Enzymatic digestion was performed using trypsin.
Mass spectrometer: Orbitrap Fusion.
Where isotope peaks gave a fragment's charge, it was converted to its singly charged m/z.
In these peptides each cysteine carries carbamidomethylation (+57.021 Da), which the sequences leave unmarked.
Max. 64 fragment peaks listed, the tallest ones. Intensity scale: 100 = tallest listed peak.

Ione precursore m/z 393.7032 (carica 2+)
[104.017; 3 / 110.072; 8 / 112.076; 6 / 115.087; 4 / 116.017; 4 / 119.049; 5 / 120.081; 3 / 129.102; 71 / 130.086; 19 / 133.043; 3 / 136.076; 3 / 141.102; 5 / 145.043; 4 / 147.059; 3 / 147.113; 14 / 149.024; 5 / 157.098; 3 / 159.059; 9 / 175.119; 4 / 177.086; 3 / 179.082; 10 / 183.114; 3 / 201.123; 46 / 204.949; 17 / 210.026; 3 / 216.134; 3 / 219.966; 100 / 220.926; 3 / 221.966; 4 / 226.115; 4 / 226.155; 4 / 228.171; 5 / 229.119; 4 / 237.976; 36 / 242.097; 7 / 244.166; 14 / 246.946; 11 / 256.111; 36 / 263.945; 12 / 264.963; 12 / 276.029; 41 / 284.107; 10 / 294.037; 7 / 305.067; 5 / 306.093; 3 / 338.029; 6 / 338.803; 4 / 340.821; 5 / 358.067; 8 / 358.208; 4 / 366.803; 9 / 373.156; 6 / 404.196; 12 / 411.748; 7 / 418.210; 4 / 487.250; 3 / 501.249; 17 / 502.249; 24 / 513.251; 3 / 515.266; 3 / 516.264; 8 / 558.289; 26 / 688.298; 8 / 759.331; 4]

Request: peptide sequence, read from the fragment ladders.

Charge 2+ and m/z 393.7032 put the neutral mass of the precursor at 785.392 Da.

y ions read from the C-terminal end; the starting point is water plus a proton (19.018):
y1 147.113: +128.095 = K
y2 244.166: +97.053 = P
y3 358.208: +114.042 = N
y4 487.250: +129.042 = E
y5 558.289: +71.039 = A
Subtracting the last y ion from MH+: 228.11 = a gap, perhaps D + L/I, or E + V, or M + P

These singly charged ions give only part of the sequence: [gap 228.11]AENPK.

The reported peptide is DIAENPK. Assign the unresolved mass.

DI weighs 228.111, for the gap of 228.11.
Peptide mass: 785.392 Da (calculated).

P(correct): 0.98
Peak labels:
y1: 147.113
y2: 244.166
y3: 358.208
y4: 487.250
y5: 558.289
b2: 229.119
y1-H2O: 129.102
y1-NH3: 130.086
y2-H2O: 226.155
a2: 201.123